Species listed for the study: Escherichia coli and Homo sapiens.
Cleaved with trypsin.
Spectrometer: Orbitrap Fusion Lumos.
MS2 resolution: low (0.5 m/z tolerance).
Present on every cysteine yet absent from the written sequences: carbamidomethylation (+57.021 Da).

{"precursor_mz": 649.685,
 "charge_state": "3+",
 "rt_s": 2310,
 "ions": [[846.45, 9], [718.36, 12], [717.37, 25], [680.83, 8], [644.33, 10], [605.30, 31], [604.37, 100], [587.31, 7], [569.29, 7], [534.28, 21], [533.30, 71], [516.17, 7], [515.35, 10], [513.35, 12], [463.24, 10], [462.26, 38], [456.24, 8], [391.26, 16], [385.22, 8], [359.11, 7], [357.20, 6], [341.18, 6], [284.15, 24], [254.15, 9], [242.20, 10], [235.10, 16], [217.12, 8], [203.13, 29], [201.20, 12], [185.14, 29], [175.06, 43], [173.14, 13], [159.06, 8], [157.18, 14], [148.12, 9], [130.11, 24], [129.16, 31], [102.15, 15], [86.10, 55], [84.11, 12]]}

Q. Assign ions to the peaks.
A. 86.10: immonium L/I | 157.18: y1-H2O | 175.06: y1 | 185.14: b2-H2O | 203.13: b2 | 284.15: b3-H2O | 359.11: y7++ | 385.22: b4-H2O | 391.26: y3 | 456.24: b5-H2O | 462.26: y4 | 463.24: y4 13C | 533.30: y5 | 534.28: y5 13C | 569.29: b6-H2O | 604.37: y6 | 605.30: y6 13C | 680.83: y13++ | 717.37: y7 | 718.36: y7 13C | 846.45: y8

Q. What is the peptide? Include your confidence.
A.
  TTVTALKVSAEEIAAASER (confidence 0.99)

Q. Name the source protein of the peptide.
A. Histidinol dehydrogenase (hisD, Q8X8T3, Escherichia coli), residues 61 to 79.